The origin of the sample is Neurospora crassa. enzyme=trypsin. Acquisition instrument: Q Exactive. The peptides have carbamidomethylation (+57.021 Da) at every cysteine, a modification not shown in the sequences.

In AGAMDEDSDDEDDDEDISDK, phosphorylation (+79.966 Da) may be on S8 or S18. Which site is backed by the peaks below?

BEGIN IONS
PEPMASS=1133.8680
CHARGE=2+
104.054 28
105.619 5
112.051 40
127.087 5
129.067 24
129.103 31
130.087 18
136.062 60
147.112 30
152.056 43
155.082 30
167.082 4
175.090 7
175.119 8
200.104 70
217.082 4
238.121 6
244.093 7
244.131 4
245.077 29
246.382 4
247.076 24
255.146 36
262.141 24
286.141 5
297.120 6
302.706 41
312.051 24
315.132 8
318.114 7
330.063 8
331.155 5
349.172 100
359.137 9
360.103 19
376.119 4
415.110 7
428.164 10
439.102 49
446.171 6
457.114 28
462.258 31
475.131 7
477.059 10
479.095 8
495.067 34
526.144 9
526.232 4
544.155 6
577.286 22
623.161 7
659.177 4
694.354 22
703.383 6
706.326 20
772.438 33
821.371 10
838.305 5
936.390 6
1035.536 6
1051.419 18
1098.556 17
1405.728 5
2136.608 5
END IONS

Answer: S8 (AGAMDEDS[Phospho]DDEDDDEDISDK). With the modification on S8 there is a fit to y3+ at 349.172, y4+ at 462.258 and y5+ at 577.286; with it on S18 there is not.

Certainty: 98%
Interpreted peaks: 147.112 y1+, 262.141 y2+, 349.172 y3+, 462.258 y4+, 577.286 y5+, 706.326 y6+, 936.390 y8+, 1051.419 y9+, 129.067 b2+, 200.104 b3+, 446.171 b5+, 129.103 y1-H2O+, 130.087 y1-NH3+, 244.131 y2-H2O+, 331.155 y3-H2O+, 428.164 b5-H2O+, 318.114 int AMD, 360.103 int DED, 376.119 int MDE, 475.131 int DDED, 104.054 imm M